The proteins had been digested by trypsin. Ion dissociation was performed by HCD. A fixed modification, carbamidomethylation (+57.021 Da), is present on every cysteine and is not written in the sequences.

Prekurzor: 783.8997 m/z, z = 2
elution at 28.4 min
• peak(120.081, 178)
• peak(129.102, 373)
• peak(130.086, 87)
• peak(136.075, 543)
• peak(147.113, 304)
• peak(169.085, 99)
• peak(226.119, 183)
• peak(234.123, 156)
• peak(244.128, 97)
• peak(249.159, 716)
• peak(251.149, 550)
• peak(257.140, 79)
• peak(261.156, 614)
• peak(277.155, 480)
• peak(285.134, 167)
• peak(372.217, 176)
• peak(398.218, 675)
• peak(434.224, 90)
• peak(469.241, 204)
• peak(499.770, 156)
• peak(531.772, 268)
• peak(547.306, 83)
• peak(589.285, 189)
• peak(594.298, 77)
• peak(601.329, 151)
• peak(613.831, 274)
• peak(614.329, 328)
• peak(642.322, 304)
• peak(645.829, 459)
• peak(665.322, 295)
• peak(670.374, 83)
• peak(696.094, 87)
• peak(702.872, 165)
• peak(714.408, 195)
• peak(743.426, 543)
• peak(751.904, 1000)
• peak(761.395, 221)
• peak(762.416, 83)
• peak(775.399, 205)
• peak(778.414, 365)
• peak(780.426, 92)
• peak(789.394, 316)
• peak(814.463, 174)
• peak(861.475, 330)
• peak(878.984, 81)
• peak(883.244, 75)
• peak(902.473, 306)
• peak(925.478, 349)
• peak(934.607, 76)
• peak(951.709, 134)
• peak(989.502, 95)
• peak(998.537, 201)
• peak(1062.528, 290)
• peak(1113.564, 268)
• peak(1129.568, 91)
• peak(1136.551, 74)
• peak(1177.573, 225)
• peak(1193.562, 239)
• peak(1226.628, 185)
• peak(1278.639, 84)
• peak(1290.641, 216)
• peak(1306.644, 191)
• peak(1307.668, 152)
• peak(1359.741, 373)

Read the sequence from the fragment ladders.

The precursor has m/z 783.8997 and charge 2+, which gives a neutral mass of 1565.785 Da.

The y series goes from the C-terminus, and its starting value is water plus a proton (19.018):
y1 147.113: +128.095 = K
y2 261.156: +114.043 = N
y(n) 665.322: +404.166 = a gap (residues unknown)
y(n) 778.414: +113.092 = L/I
y(n) 925.478: +147.064 = F
y(n) 1062.528: +137.050 = H
y(n) 1177.573: +115.045 = D
y(n) 1290.641: +113.068 = L/I
What remains between the final y ion and the whole peptide (MH+)? 276.15 = a mass that would fit L/I + Y

In the b series, reading runs from the N-terminus and begins at a proton (1.007):
b2 277.155: +276.148 = a mass that would fit L/I + Y
b(n) 642.322: +365.167 = a gap (residues unknown)
b(n) 789.394: +147.072 = F
b(n) 902.473: +113.079 = L/I
b(n) 989.502: +87.029 = S
b(n) 1136.551: +147.049 = M(+15.99)
b(n) 1193.562: +57.011 = G
b(n) 1306.644: +113.082 = L/I
From the last b ion up to MH+ less water: 242.14 = a mass that would fit E + L/I, or K + N

These steps get as far as <276.148>LDHFLSM(+15.99)GLNK, leaving the gaps open. L = Leu or Ile.

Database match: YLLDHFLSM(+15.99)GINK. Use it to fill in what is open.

Gap 276.148 -> YL (276.147)
Calculated mass 1565.791 Da; observed 1565.785 Da.

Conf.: very high
Interpreted peaks: F immonium (120.081) | y1-H2O (129.102) | y1-NH3 (130.086) | Y immonium (136.075) | y1 (147.113) | y2-NH3 (244.128) | a2 (249.159) | HF-CO internal (257.140) | y2 (261.156) | b2 (277.155) | HF internal (285.134) | HFL internal (398.218) | y9-CH4SO²⁺ (499.770) | y9²⁺ (531.772) | y10²⁺ (589.285) | y6-CH4SO (601.329) | y11-CH4SO²⁺ (613.831) | a5 (614.329) | b5 (642.322) | y11²⁺ (645.829) | y6 (665.322) | y7-CH4SO (714.408) | precursor-CH4SO²⁺ (751.904) | y7-NH3 (761.395) | precursor-NH3²⁺ (775.399) | y7 (778.414) | b6 (789.394) | y8-CH4SO (861.475) | b7 (902.473) | y8 (925.478) | b8 (989.502) | y9-CH4SO (998.537) | y9 (1062.528) | y10-CH4SO (1113.564) | b10-CH4SO (1129.568) | b9 (1136.551) | y10 (1177.573) | b10 (1193.562) | y11 (1290.641) | b11 (1306.644)